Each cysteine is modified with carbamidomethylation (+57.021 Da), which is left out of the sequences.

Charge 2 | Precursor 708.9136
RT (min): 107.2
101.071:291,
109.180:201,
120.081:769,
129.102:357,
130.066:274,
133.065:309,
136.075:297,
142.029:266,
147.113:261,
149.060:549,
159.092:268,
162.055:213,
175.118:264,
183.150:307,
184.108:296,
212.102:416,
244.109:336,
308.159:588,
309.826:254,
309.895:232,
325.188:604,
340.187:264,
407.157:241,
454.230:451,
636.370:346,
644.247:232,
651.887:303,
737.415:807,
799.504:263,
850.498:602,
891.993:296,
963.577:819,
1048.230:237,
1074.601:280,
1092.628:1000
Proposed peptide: NPIELLTFQLTK
ID confidence: strong
Mods: none | Theoretical neutral mass: 1415.8024 Da | Precursor error: +7.2 ppm | Explained intensity: 63% | Backbone bonds with an ion: 8 of 11 | From protein: Phosphatidylinositol 4-kinase STT4 (STT4, P37297) | Location: 119-130 | Protein's organism: Saccharomyces cerevisiae | Observed mass: 1415.813 Da | Residues the ladder does not order: F8-T11
Annotated peaks:
- Q immonium, 101.07
- F immonium, 120.08
- y1-H2O+, 129.10
- y1+, 147.11
- a2+, 184.11
- b2+, 212.10
- b3-NH3+, 308.16
- b3+, 325.19
- int(PIE), 340.19
- b4+, 454.23
- y5+, 636.37
- y11++, 651.89
- y6+, 737.42
- y7+, 850.50
- y8+, 963.58
- y9-H2O+, 1074.60
- y9+, 1092.63

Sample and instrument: Organism: Saccharomyces cerevisiae. Sample conditions: treatment: anti-FLAG pull-down (bait Xrn1-FLAG); extract: SDS-PAGE in-gel tryptic digest. Digestion protease: trypsin. Fragmentation by HCD; spectra measured on Q Exactive.